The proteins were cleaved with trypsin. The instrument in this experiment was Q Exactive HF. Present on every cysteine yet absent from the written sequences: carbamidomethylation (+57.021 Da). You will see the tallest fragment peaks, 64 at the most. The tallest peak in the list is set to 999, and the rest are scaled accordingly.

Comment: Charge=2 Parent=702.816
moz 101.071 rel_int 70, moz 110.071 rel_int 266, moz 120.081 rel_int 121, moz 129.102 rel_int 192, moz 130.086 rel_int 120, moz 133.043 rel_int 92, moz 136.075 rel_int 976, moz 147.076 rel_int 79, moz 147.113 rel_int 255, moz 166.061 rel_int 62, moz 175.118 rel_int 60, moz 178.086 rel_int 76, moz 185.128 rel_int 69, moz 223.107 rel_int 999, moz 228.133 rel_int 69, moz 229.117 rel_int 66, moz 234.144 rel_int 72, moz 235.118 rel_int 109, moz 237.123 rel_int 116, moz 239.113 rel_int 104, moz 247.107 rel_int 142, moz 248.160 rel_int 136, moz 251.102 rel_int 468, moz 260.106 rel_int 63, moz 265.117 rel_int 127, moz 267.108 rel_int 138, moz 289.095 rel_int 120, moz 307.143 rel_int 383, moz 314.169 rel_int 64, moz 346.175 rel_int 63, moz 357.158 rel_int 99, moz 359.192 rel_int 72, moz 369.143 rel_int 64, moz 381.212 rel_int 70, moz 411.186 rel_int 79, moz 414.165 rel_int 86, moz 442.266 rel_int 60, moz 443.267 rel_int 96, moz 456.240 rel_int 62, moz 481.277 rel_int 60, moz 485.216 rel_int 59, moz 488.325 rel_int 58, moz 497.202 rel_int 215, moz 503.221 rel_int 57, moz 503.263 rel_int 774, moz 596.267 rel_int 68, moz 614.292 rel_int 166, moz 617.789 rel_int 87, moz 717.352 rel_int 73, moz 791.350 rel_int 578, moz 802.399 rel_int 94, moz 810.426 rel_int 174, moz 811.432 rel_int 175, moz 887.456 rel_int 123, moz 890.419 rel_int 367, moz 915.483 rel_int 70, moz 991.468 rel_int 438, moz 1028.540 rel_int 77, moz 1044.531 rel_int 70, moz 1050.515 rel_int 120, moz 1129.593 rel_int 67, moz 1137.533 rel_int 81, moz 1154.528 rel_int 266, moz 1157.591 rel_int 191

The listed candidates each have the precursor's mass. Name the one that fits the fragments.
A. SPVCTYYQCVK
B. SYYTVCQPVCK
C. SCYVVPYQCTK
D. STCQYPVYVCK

Candidate B. How many b and y ions match? 1 for A, 9 for B, 2 for C and 2 for D.

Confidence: 99%
Interpreted peaks:
101.071  immonium Q
129.102  y1-H2O
130.086  y1-NH3
133.043  immonium C(cam)
136.075  immonium Y
147.113  y1
223.107  a2
237.123  int. YT-CO
247.107  int. YT-H2O
251.102  b2
260.106  int. VC
265.117  int. YT
289.095  int. CQ
307.143  y2
357.158  int. PVC
414.165  b3
485.216  int. VCQP
497.202  b4-H2O
503.263  y4
596.267  b5-H2O
791.350  y6
890.419  y7
991.468  y8
1154.528  y9